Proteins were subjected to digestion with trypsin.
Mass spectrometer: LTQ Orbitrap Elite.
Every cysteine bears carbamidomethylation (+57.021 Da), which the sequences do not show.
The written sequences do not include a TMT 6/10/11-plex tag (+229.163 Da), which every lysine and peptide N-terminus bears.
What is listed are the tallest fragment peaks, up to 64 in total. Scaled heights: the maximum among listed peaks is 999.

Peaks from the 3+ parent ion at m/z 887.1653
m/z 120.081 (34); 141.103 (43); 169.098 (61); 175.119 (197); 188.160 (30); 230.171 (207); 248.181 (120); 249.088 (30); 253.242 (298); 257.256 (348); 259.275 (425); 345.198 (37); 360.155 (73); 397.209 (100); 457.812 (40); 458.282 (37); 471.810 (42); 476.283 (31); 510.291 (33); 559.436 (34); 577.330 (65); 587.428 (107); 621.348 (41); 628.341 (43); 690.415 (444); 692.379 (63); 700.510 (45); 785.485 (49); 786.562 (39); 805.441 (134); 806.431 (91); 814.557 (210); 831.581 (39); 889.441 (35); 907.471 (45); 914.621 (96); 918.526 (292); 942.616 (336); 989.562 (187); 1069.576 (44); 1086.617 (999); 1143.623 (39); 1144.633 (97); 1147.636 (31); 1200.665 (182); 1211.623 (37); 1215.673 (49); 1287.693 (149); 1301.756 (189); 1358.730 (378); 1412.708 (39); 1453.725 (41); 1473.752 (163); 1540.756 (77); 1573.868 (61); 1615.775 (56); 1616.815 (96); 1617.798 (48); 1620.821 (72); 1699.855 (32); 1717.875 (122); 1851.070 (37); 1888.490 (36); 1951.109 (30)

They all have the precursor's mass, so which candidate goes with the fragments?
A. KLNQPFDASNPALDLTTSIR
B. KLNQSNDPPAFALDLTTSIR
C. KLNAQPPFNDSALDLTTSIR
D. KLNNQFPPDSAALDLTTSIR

Answer: A
b and y ion matches: 21 for A, 13 for B, 10 for C and 11 for D.

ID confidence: 0.99
Peak labels:
y1: 175.119
y4: 476.283
y5: 577.330
y6: 690.415
y7: 805.441
y8: 918.526
y9: 989.562
y10: 1086.617
y11: 1200.665
y12: 1287.693
y13: 1358.730
y14: 1473.752
y15: 1620.821
y16: 1717.875
b1: 587.428
b2: 700.510
b3: 814.557
b4: 942.616
b4++: 471.810
b7: 1301.756
b10: 1573.868
y16-H2O: 1699.855
a1: 559.436
a3: 786.562
a4: 914.621
int PA-CO: 141.103
int PA: 169.098
int PFD: 360.155
int PALD: 397.209
int PALDL: 510.291
immonium F: 120.081
intact tag: 230.171